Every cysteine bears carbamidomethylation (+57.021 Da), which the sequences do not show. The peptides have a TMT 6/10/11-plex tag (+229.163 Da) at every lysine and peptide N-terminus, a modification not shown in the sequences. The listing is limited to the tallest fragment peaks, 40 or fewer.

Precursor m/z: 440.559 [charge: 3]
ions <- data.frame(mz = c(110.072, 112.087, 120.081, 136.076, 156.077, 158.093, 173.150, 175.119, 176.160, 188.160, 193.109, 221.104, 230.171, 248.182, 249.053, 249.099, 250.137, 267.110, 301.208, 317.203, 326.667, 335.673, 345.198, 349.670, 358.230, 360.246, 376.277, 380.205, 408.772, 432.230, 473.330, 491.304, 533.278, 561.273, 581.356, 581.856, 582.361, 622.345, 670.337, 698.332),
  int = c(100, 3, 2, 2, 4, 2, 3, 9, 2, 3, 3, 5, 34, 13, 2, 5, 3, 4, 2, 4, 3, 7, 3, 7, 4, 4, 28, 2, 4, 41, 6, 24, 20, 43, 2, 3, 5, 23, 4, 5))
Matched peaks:
| m/z | ion |
|---|---|
| 110.072 | imm H |
| 230.171 | whole tag |
| 249.099 | int. EH-H2O |
| 267.110 | int. EH |
| 317.203 | b1 |
| 349.670 | b4^2 |
| 376.277 | y1 |
| 380.205 | y4^2 |
| 432.230 | b2 |
| 491.304 | y2 |
| 533.278 | a3 |
| 561.273 | b3 |
| 622.345 | y3 |
| 670.337 | a4 |
| 698.332 | b4 |
Shortlist:
1) SDEHMDK (99%)
Molecular formula: C49[13C]8H92N12[15N]2O19S
Theoretical neutral mass: 1318.6593 Da
Explained intensity: 78%
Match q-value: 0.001
Protein match: rRNA-processing protein EBP2 (EBP2, P36049)
Location: 281-287
Neutral mass: 1318.655 Da

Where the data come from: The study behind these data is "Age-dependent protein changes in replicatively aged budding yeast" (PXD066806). Source species: Saccharomyces cerevisiae. The digesting enzyme was trypsin. The mass spectrometer used for acquisition was Q Exactive.